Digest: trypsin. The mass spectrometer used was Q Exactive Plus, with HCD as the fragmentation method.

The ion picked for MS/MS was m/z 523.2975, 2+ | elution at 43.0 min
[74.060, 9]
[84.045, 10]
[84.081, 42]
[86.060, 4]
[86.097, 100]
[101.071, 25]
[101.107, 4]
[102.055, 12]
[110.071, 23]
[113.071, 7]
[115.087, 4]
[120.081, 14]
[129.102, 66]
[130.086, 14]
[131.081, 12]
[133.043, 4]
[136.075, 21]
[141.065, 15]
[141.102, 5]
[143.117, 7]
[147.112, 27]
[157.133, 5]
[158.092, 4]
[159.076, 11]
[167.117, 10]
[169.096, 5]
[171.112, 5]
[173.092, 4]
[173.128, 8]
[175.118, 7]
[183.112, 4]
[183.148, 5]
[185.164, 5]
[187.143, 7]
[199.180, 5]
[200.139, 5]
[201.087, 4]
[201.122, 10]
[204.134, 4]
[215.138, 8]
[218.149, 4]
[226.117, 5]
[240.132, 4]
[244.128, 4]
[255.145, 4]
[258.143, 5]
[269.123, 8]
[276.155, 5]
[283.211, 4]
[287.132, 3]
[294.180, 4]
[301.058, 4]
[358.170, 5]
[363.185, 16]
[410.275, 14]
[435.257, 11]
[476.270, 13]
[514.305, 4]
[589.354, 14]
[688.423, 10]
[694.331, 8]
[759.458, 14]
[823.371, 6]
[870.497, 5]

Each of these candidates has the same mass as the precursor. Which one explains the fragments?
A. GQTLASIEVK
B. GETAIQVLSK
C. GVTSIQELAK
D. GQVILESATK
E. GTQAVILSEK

Answer: E, GTQAVILSEK. The b and y ions that match come to 3 for A, 1 for B, 3 for C, 1 for D and 10 for E.

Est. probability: 0.99
Marked peaks: 74.06: T immonium; 84.05: E-H2O immonium; 84.08: K-NH3 immonium; 86.10: L/I immonium; 101.07: Q immonium; 101.11: K immonium; 102.06: E immonium; 129.10: y(1)-H2O; 130.09: y(1)-NH3; 131.08: a(2); 141.07: b(2)-H2O; 143.12: internal AV-CO; 147.11: y(1); 159.08: b(2); 171.11: internal AV; 173.13: internal LS-CO; 183.11: internal LS-H2O; 201.12: internal LS; 258.14: y(2)-H2O; 269.12: b(3)-H2O; 276.16: y(2); 287.13: b(3); 358.17: b(4); 363.19: y(3); 435.26: y(8)-H2O++; 476.27: y(4); 589.35: y(5); 688.42: y(6); 759.46: y(7); 870.50: y(8)-NH3